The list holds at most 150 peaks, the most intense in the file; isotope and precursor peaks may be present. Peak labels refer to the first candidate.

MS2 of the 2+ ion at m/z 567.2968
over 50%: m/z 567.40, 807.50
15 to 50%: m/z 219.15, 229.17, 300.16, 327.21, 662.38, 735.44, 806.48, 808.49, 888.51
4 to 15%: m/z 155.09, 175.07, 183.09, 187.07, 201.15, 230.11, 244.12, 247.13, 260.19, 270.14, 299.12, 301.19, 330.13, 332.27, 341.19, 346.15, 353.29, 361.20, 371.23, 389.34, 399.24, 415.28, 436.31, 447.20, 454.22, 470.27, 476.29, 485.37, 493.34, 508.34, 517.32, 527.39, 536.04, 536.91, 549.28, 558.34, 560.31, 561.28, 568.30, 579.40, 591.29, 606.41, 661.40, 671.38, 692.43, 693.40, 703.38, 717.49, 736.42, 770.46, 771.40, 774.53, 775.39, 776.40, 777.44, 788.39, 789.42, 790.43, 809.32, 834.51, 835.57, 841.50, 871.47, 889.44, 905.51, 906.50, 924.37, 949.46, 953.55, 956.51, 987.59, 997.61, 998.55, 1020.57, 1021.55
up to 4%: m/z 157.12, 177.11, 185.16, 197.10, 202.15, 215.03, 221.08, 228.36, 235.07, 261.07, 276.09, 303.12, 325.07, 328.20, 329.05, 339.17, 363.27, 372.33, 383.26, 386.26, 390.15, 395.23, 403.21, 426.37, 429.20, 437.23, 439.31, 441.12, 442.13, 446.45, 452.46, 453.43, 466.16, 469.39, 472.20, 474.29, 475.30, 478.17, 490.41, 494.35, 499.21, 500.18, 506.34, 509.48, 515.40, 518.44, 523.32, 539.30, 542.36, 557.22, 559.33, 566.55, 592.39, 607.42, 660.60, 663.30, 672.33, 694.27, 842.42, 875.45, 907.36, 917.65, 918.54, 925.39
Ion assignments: 888.51: y8-NH3 or a8, 735.44: y6, 300.16: b3, 229.17: b2, 201.15: a2 or y2-NH3, 905.51: y8, 606.41: y5, 834.51: y7, 1020.57: y9, 736.42: y6 iso1, 493.34: y4, 906.50: y8 iso1, 770.46: b7-H2O, 476.29: y4-NH3, 987.59: b9, 835.57: y7 iso1, 771.40: b7-H2O iso1, 1021.55: y9 iso1, 399.24: b4, 788.39: b7, 475.30: y4-H2O, 607.42: y5 iso1, 494.35: y4 iso1
Candidate: LDAVELM[+15.9949]QAK
Match probability: 99%
Next best: nothing close
Mods: oxidation on M7
Formula: C48H84N12O17S
Monoisotopic mass: 1132.5798 Da
Intensity explained: 21%
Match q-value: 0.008

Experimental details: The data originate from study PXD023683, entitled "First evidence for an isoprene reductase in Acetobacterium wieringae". Sample details: organism: enrichment culture (Acetobacterium wieringae and Comamonas sp.); material: cells; medium: H2/bicarbonate minimal medium; treatment: isoprene; time: 10 days. Proteins were subjected to digestion with trypsin. Precursors were fragmented using HCD; instrument: Orbitrap Fusion Lumos. The fragment scans are low resolution (about ±0.5 m/z).